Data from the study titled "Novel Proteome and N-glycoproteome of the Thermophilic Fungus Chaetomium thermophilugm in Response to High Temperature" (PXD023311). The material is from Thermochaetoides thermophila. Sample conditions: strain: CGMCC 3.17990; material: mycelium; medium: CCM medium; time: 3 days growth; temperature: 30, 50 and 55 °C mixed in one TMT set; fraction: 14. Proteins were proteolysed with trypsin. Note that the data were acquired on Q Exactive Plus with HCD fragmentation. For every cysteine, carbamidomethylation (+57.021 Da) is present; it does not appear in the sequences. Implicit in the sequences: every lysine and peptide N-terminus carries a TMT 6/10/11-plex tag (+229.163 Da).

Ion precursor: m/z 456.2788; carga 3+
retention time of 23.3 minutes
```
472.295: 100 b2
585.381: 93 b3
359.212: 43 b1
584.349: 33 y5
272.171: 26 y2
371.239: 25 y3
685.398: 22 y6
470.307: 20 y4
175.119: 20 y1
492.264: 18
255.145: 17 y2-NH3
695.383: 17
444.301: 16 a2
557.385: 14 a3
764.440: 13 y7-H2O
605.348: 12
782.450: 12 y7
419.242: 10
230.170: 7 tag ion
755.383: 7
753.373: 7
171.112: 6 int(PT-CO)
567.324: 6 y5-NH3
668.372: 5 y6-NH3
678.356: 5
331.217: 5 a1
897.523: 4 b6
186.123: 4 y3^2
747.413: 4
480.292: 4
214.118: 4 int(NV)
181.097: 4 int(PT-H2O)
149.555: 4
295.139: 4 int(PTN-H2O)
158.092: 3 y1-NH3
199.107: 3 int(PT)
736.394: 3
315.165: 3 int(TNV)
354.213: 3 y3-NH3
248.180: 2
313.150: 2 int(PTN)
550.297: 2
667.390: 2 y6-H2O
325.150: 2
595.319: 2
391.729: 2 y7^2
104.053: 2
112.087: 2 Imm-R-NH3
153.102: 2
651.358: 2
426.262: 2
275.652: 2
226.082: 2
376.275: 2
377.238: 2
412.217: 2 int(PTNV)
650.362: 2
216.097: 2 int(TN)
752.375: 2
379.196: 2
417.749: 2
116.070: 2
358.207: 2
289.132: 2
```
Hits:
1) ELLPTNVVPR [99%]
Formula: C59[13C]4H108N15[15N]O17
Theoretical neutral mass: 1365.8183 Da
Precursor mass error: -2.7 ppm
Intensity explained: 81%
Backbone bonds with an ion: 9 of 9
Protein: Aminopeptidase (CTHT_0067310, G0SGR7)
Organism: Chaetomium thermophilum
Order not shown by the fragments: none